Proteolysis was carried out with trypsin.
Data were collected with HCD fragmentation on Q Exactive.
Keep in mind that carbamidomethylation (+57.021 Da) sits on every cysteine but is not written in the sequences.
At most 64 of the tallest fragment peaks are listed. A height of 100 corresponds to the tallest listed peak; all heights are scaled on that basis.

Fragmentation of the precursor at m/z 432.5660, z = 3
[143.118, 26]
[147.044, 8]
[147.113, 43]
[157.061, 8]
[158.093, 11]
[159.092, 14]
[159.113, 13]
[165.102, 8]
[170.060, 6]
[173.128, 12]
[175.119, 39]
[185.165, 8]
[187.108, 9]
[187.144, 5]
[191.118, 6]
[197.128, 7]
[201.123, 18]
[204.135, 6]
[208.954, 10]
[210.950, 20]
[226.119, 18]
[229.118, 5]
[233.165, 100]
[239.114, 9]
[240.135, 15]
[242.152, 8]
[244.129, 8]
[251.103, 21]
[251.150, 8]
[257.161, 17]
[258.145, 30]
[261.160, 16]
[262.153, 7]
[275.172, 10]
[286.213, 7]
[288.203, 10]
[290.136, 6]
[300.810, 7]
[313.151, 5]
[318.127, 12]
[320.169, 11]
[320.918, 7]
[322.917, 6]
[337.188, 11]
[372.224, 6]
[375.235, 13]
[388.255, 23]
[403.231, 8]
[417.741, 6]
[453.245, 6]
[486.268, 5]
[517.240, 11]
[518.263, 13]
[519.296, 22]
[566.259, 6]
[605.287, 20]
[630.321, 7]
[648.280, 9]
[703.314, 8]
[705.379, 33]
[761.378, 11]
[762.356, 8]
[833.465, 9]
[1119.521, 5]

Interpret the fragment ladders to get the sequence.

With a charge of 3+, the precursor at m/z 432.5660 amounts to 1294.676 Da as a neutral molecule.

Here is the y series, read from the C-terminus and starting from water plus a proton (19.018):
y1 147.113: +128.095 = K
y2 275.172: +128.059 = Q
y3 388.255: +113.083 = L/I
y4 519.296: +131.041 = M
y5 705.379: +186.083 = W
y6 833.465: +128.086 = K
Between the last y ion and the whole peptide (MH+): 462.22 = a gap, not read here

Combined: [462.22 Da]KWMLQK. These steps give only the mass of each gap. L stands for leucine or isoleucine, which have the same mass.

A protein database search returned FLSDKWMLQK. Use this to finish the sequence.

462.22 Da is FLSD, whose residues add up to 462.211.
Calculated mass 1294.674 Da; observed 1294.676 Da.

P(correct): 99%
Interpreted peaks:
  147.113 y(1)
  159.092 immonium W
  233.165 a(2)
  257.161 y(2)-H2O
  258.145 y(2)-NH3
  261.160 b(2)
  275.172 y(2)
  388.255 y(3)
  517.240 internal SDKW
  518.263 y(8)++
  519.296 y(4)
  705.379 y(5)
  833.465 y(6)